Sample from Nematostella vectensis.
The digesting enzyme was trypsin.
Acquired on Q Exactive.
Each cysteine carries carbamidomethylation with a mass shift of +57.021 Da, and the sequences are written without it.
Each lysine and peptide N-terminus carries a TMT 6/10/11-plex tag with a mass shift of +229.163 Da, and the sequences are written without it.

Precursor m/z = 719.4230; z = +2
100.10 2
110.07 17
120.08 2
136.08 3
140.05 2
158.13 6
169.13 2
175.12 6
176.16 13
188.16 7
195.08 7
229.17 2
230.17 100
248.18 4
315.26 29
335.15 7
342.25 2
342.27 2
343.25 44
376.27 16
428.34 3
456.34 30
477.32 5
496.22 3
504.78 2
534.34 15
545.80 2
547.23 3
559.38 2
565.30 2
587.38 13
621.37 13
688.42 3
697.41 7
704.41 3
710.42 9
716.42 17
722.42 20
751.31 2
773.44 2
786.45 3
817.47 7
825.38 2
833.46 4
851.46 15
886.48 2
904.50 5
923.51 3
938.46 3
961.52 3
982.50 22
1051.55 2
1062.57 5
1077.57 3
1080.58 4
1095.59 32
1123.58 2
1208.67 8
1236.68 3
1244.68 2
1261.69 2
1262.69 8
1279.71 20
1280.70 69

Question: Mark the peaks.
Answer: 376.27 (y1 +K) | 477.32 (y2 +T) | 534.34 (y3 +G) | 621.37 (y4 +S) | 722.42 (y5 +T) | 851.46 (y6 +E) | 982.50 (y7 +M) | 1095.59 (y8 +L) | 343.25 (b1 +I) | 456.34 (b2 +L) | 587.38 (b3 +M) | 716.42 (b4 +E) | 817.47 (b5 +T) | 904.50 (b6 +S) | 961.52 (b7 +G) | 1062.57 (b8 +T) | 704.41 (y5-H2O) | 833.46 (y6-H2O) | 1077.57 (y8-H2O) | 886.48 (b6-H2O) | 315.26 (a1) | 428.34 (a2) | 559.38 (a3) | 688.42 (a4) | 710.42 (precursor-H2O 2+) | 230.17 (intact tag)

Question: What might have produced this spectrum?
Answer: ILMETSGTK, probability 99%

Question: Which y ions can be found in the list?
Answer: y1, y2, y3, y4, y5, y6, y7 and y8.

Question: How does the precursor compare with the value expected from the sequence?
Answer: theoretical_mz=719.4230; error=0.0 ppm.

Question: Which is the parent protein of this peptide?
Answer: Coactosin-like protein (NEMVEDRAFT_v1g199483, A7RMX1), residues 135 to 143.